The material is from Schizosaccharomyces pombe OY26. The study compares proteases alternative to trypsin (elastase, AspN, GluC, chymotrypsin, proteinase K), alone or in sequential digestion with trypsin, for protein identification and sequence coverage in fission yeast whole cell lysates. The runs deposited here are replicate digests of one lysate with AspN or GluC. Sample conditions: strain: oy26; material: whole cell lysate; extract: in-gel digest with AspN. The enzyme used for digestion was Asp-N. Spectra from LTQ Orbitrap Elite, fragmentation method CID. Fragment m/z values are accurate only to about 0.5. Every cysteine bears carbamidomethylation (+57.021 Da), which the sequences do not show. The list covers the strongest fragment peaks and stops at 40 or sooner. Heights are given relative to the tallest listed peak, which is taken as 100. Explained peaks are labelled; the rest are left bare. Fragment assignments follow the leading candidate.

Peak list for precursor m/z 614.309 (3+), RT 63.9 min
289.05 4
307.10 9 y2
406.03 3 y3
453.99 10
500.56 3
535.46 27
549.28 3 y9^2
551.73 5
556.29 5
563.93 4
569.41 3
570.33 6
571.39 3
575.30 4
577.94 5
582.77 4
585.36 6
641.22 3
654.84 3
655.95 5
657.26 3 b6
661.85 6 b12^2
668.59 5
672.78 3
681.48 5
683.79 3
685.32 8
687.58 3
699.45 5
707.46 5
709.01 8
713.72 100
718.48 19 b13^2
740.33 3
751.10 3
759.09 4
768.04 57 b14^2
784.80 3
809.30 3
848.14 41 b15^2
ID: VKQVSDSSEFKSIVCQ [90%]
Modifications: only the fixed ones | Monoisotopic mass: 1839.9037 Da | Explained intensity: 35% | Source protein: Thioredoxin-1 (trx1, O14463) | Location: 2-17 | Organism: Schizosaccharomyces pombe | Measured neutral mass: 1839.905 Da | Order not fixed by the main ion series: V1-D6, S8-S12